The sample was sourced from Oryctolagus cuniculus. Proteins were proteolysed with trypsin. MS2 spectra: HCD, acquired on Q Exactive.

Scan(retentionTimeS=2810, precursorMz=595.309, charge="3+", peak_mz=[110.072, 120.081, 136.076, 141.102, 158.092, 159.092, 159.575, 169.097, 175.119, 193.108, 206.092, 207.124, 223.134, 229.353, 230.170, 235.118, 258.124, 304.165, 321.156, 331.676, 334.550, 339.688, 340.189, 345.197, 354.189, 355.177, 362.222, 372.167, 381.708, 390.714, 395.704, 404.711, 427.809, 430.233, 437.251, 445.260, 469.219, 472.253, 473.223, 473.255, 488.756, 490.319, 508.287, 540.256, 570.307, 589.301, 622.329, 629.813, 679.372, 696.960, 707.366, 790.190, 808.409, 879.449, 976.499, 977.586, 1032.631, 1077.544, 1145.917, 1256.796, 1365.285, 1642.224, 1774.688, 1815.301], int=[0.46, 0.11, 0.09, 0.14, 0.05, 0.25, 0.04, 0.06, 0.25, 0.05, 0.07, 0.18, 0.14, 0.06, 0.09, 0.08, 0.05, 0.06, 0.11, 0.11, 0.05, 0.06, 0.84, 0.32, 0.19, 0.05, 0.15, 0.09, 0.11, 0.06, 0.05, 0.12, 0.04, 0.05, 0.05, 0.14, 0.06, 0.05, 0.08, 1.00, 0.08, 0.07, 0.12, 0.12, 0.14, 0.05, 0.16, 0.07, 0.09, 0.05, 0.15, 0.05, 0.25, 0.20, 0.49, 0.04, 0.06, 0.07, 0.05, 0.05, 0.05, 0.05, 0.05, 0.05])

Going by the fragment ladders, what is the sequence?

Neutral mass 1782.905 Da (precursor m/z 595.309, 3+).

y ladder (C-terminus first), start = water + proton (19.018):
y1 175.119: +156.101 = R
y3 437.251: +262.132 = a gap that may be V + Y (this step gives no order)
y4 508.287: +71.036 = A
y5 622.329: +114.042 = N
y7 879.449: +257.120 = a gap that may be A + W, or E + Q (this step gives no order)
y9 1077.544: +198.095 = a gap that may be P + T (this step gives no order)
From the final y ion to the whole peptide (MH+): 706.37 = a gap, not read here

b series from the N-terminal end, starting value H+ (1.007):
b1 345.197: +344.190 = D with the terminal +229.16
b2 473.255: +128.058 = Q
b3 570.307: +97.052 = P
b4 707.366: +137.059 = H
b5 808.409: +101.043 = T
b7 976.499: +168.090 = a gap that may be A + P (this step gives no order)

Given the precursor mass, the b ion at 808.409 and the y ion at 879.449 break bonds that are 97.06 apart: P
Given the precursor mass, the b ion at 976.499 and the y ion at 879.449 break bonds that are 71.03 apart: A
Given the precursor mass, the b ion at 976.499 and the y ion at 622.329 break bonds that are 186.09 apart: W

Combined: [TMT6plex]-DQPHTPAWNA<262.132>R. These steps give only the mass of each gap.

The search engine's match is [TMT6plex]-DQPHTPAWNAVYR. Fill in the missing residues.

The gap of 262.132 is VY, calculated 262.132.
The peptide's calculated mass is 1782.900 Da.

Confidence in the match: high
Fragment annotation: imm(H) (110.072), imm(Y) (136.076), int PA-CO (141.102), y1-NH3 (158.092), imm(W) (159.092), int PA (169.097), y1 (175.119), int PH-CO (207.124), tag ion (230.170), int PH (235.118), int AW (258.124), y2-NH3 (321.156), b1 (345.197), b4++ (354.189), int PAW (355.177), int AWN (372.167), b5-H2O++ (395.704), b5++ (404.711), y3 (437.251), a2 (445.260), int PAWN (469.219), b2 (473.255), b7++ (488.756), y4 (508.287), int PAWNA (540.256), b3 (570.307), precursor-H2O+++ (589.301), y5 (622.329), b9-H2O++ (629.813), a4 (679.372), b4 (707.366), b5 (808.409), y7 (879.449), b7 (976.499), y9 (1077.544)